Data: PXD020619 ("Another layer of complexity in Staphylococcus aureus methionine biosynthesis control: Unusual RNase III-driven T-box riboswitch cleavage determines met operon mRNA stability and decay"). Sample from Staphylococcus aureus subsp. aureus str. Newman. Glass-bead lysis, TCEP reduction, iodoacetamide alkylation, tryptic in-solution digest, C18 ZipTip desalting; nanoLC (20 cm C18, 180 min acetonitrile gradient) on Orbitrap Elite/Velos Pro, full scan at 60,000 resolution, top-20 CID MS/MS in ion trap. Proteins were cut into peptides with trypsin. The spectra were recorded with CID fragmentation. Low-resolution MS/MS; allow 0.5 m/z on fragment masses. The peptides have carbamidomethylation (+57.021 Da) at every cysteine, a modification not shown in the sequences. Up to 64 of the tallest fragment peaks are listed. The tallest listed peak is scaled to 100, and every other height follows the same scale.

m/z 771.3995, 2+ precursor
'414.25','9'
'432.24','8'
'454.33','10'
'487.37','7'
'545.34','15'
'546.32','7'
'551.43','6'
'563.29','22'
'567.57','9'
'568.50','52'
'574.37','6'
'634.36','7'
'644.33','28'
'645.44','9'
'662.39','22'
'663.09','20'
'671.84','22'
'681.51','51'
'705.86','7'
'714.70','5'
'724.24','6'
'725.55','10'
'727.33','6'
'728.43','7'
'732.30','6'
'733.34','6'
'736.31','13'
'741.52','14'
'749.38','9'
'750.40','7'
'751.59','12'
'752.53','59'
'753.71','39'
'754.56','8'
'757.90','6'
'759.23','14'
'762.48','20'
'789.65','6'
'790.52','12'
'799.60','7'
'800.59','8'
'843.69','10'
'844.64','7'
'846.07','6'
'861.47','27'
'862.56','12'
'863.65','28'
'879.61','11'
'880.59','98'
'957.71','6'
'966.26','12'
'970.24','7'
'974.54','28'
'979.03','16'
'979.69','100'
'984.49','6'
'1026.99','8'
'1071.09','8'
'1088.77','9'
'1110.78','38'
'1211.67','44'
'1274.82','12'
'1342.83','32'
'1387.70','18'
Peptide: AQMTMVQAINDALK[Label:13C(6)15N(2)] (confidence 99%)
Mass error: +0.8 ppm
Bonds covered: 12 of 13
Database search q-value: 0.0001
Order taken from the database: D11-A12
Fragment ions: 414.25 b4-H2O, 432.24 b4, 454.33 y4, 545.34 b5-H2O, 551.43 y5-NH3, 563.29 b5, 568.50 y5, 634.36 a6, 644.33 b6-H2O, 662.39 b6, 663.09 y12-H2O++, 671.84 y12++, 681.51 y6, 736.31 y13++, 752.53 y7, 790.52 b7, 861.47 b8, 863.65 y8-NH3, 880.59 y8, 974.54 b9, 979.69 y9, 1110.78 y10, 1211.67 y11, 1274.82 b12, 1342.83 y12, 1387.70 b13